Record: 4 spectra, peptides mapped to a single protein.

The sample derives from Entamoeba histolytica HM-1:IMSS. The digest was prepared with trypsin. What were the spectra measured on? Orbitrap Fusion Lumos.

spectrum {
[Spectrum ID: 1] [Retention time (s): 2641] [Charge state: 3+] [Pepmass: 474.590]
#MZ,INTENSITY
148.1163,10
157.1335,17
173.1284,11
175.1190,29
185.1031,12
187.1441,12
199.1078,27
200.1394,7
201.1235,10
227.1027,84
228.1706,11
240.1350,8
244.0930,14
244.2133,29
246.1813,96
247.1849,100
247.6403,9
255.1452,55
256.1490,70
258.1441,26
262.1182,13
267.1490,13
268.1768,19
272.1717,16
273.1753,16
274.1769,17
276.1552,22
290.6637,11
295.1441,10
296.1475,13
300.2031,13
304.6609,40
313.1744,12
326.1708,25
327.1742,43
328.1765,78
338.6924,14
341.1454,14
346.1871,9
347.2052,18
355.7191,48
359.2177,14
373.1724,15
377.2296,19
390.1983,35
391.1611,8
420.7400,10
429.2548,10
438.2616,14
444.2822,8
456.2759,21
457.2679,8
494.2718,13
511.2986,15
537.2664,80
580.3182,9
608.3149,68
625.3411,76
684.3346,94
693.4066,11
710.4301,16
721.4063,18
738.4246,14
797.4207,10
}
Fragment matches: b4-NH3++ at 247.6403; y2-H2O at 258.1441; b2-NH3 at 268.1768; y2 at 276.1552; b5-NH3++ at 304.6609; b5++ at 313.1744; internal PEN at 341.1454; y3-NH3 at 373.1724; y3 at 390.1983; internal FNE at 391.1611; b4-NH3 at 494.2718; b4 at 511.2986; y4 at 537.2664; b5-NH3 at 608.3149; b5 at 625.3411; y5 at 684.3346; a6 at 710.4301; b6 at 738.4246; y6 at 797.4207
Top hit: KRPENIFFNEK
How sure: almost certain

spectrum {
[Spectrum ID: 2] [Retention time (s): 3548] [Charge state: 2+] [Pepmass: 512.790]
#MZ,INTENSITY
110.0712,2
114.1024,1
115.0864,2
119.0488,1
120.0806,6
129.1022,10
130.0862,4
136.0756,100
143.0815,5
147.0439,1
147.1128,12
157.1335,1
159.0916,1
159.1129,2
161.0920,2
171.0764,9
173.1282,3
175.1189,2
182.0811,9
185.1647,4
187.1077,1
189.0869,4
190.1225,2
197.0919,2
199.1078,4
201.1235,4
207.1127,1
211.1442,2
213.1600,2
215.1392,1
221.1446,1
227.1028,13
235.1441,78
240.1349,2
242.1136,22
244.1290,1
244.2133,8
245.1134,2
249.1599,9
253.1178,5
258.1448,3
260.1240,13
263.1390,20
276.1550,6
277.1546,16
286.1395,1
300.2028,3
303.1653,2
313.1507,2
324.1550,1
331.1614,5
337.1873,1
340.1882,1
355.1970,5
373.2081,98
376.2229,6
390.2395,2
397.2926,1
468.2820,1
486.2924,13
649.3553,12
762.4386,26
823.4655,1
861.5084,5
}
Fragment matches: y1-H2O at 129.1022; y1-NH3 at 130.0862; immonium Y at 136.0756; y1 at 147.1128; internal VI-CO at 185.1647; internal PE-CO at 199.1078; internal IP at 211.1442; internal VI at 213.1600; internal PE at 227.1028; a2 at 235.1441; internal IY-CO at 249.1599; y2-H2O at 258.1448; b2 at 263.1390; y2 at 276.1550; internal IY at 277.1546; internal IPE at 340.1882; y3-H2O at 355.1970; y3 at 373.2081; b3 at 376.2229; internal IYI at 390.2395; y4-H2O at 468.2820; y4 at 486.2924; y5 at 649.3553; y6 at 762.4386; y7 at 861.5084
Top hit: YVIYIPEK
How sure: almost certain

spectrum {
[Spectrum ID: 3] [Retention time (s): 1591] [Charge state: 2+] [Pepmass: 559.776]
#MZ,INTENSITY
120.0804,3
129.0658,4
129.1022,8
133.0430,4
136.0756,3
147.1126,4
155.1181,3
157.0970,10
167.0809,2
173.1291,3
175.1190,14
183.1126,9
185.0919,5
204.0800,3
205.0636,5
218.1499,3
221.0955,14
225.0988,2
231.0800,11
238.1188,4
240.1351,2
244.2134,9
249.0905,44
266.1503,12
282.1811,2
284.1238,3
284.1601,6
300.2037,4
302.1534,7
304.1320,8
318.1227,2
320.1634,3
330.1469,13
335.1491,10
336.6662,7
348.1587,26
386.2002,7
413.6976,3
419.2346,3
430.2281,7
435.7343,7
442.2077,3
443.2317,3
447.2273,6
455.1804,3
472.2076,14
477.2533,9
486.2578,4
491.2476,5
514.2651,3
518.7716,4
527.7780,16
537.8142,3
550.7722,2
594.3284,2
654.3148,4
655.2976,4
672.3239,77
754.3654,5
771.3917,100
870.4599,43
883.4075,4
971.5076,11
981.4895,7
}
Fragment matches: immonium C(cam) at 133.0430; y1 at 175.1190; b2-CH4SO at 185.0919; a2 at 221.0955; internal SH at 225.0988; b2-H2O at 231.0800; b2 at 249.0905; b3-CH4SO at 284.1601; y2-NH3 at 318.1227; a3 at 320.1634; b3-H2O at 330.1469; y2 at 335.1491; y5++ at 336.6662; b3 at 348.1587; y6++ at 386.2002; a4 at 419.2346; y7++ at 435.7343; b4 at 447.2273; y3-NH3 at 455.1804; y3 at 472.2076; y8-H2O++ at 477.2533; y8++ at 486.2578; p-CH4SO++ at 527.7780; p-H2O++ at 550.7722; y5-H2O at 654.3148; y5-NH3 at 655.2976; y5 at 672.3239; y6-NH3 at 754.3654; y6 at 771.3917; y7 at 870.4599; y8 at 971.5076
Top hit: M[Oxidation]TVVLSHC[Carbamidomethyl]R
How sure: almost certain

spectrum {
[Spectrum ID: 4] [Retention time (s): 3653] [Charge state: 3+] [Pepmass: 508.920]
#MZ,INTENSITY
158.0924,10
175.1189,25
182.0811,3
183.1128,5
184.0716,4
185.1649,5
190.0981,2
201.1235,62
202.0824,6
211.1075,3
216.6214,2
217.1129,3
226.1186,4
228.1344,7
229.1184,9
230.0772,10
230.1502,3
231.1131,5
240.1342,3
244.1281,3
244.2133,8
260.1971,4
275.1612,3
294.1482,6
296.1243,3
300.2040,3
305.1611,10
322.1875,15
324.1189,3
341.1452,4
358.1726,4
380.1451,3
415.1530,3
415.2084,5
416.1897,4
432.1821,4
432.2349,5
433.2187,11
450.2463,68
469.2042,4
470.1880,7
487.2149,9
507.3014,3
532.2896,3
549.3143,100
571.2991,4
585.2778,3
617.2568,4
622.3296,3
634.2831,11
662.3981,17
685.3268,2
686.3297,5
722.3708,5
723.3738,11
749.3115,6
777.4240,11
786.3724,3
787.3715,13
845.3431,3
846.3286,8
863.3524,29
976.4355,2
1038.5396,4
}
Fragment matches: y1-NH3 at 158.0924; y1 at 175.1189; internal DL-CO at 201.1235; a2 at 202.0824; y3-NH3++ at 217.1129; internal VQ at 228.1344; internal DL at 229.1184; b2 at 230.0772; internal DK at 244.1281; y4++ at 275.1612; y2-NH3 at 305.1611; y2 at 322.1875; b3-NH3 at 341.1452; b3 at 358.1726; b7++ at 432.1821; y3-H2O at 432.2349; y3-NH3 at 433.2187; y3 at 450.2463; b4-H2O at 469.2042; b4-NH3 at 470.1880; b4 at 487.2149; y4-NH3 at 532.2896; y4 at 549.3143; b5-NH3 at 617.2568; b5 at 634.2831; y5 at 662.3981; y6 at 777.4240; b7-H2O at 845.3431; b7-NH3 at 846.3286; b7 at 863.3524; b8 at 976.4355; y8 at 1038.5396
Top hit: NDKEFNDLVQFR
How sure: almost certain

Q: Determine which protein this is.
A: TNase-like domain-containing protein (EHI_005150, C4M0A8).

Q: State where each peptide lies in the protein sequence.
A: KRPENIFFNEK (167-177), NDKEFNDLVQFR (383-394), YVIYIPEK (513-520), MTVVLSHCR (524-532).

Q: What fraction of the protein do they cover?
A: In residues: 40 of 861, or 5%.